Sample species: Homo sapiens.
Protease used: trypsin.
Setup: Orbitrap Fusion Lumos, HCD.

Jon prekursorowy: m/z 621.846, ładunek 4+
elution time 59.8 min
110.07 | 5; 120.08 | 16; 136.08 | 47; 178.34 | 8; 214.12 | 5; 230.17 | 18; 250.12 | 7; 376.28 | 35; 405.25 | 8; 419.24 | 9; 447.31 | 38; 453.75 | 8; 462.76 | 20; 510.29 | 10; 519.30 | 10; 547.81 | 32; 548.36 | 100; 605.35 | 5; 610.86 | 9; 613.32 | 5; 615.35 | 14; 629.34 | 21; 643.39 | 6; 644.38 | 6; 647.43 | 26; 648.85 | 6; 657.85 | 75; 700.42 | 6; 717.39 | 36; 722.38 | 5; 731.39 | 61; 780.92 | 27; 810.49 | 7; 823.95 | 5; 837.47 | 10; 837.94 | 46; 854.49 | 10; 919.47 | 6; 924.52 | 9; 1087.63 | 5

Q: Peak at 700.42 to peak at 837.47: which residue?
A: The spacing comes out at 137.05. That corresponds to histidine (H), residue mass 137.06.

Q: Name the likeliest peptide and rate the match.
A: {"DK(tmt)VAGHSLGYGFVNYVTAK(tmt)": "99%"}

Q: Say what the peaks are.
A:
- 376.28: y1
- 447.31: y2
- 548.36: y3
- 647.43: y4
- 810.49: y5
- 643.39: b4
- 700.42: b5
- 837.47: b6
- 419.24: b6²⁺
- 462.76: b7²⁺
- 519.30: b8²⁺
- 547.81: b9²⁺
- 629.34: b10²⁺
- 657.85: b11²⁺
- 731.39: b12²⁺
- 780.92: b13²⁺
- 837.94: b14²⁺
- 919.47: b15²⁺
- 613.32: b15³⁺
- 605.35: y9-H2O²⁺
- 453.75: b7-H2O²⁺
- 510.29: b8-H2O²⁺
- 648.85: b11-H2O²⁺
- 722.38: b12-H2O²⁺
- 214.12: VN internal
- 110.07: imm H
- 120.08: imm F
- 136.08: imm Y
- 230.17: whole tag

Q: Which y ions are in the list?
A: y1, y2, y3, y4 and y5.

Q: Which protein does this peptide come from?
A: ELAV-like protein 1 (ELAVL1, Q15717), residues 54 to 72.